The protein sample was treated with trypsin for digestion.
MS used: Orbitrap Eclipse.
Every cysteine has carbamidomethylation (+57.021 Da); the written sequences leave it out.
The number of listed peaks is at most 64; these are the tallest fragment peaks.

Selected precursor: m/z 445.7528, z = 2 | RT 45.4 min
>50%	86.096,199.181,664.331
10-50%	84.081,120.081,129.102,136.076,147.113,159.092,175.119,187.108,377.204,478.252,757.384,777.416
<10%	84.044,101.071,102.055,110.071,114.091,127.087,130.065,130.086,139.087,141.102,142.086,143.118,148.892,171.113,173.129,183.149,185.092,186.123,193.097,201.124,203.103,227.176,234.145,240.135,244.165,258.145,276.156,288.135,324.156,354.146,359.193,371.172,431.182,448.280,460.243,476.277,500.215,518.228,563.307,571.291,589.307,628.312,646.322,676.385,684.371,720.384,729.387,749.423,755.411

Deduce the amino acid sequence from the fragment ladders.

The precursor at m/z 445.7528, charge 2+, has a neutral mass of 889.491 Da.

y-ion ladder, read starting at the C-terminus, from H2O plus a proton (19.018):
y1 147.113: +128.095 = K
y2 276.156: +129.043 = E
y3 377.204: +101.048 = T
y4 478.252: +101.048 = T
y5 664.331: +186.079 = W
y6 777.416: +113.085 = L/I
Last y ion to whole peptide (MH+): 113.08 = L/I

So the match is LLWTTEK, and its mass works out to 889.491 Da. The masses do not tell L from I, so that choice is not read from the ladders.

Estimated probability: 99%
Peaks accounted for: {"86.096": "Imm-L/I", "664.331": "y5", "199.181": "a2", "478.252": "y4", "377.204": "y3", "129.102": "y1-H2O", "159.092": "Imm-W", "147.113": "y1", "84.081": "Imm-K-NH3", "777.416": "y6", "130.086": "y1-NH3", "276.156": "y2", "84.044": "Imm-E-H2O", "227.176": "b2", "646.322": "y5-H2O", "258.145": "y2-H2O", "324.156": "y5-NH3++", "460.243": "y4-H2O", "185.092": "int. TT-H2O", "102.055": "Imm-E", "288.135": "int. WT", "359.193": "y3-H2O", "518.228": "int. WTTE", "203.103": "int. TT"}